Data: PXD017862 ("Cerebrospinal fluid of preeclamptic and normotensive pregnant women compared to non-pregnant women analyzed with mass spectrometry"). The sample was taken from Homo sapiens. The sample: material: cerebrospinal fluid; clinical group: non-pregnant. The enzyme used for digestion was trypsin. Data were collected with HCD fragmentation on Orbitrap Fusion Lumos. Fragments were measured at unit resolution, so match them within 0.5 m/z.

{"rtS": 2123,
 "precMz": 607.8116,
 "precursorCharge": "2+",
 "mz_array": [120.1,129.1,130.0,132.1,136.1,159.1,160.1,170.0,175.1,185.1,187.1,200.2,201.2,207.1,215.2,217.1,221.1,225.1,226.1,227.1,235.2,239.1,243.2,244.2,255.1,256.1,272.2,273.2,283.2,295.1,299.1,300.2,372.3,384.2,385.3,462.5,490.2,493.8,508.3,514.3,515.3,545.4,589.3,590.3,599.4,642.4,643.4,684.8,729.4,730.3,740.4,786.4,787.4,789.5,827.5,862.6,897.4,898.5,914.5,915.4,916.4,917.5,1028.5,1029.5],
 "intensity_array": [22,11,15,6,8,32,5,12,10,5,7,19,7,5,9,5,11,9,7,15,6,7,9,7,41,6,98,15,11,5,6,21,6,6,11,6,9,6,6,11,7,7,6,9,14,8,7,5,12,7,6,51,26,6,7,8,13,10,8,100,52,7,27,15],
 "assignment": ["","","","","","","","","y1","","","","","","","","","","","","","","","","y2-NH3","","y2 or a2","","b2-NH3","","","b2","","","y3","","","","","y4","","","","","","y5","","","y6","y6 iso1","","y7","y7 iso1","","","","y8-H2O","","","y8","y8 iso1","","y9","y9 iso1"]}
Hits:
* WLQ[Deamidated]GSQELPR (more likely than not)
* WLQGSQ[Deamidated]ELPR (less likely)
The site of the modification is ambiguous.
Precursor neutral mass: 1213.609 Da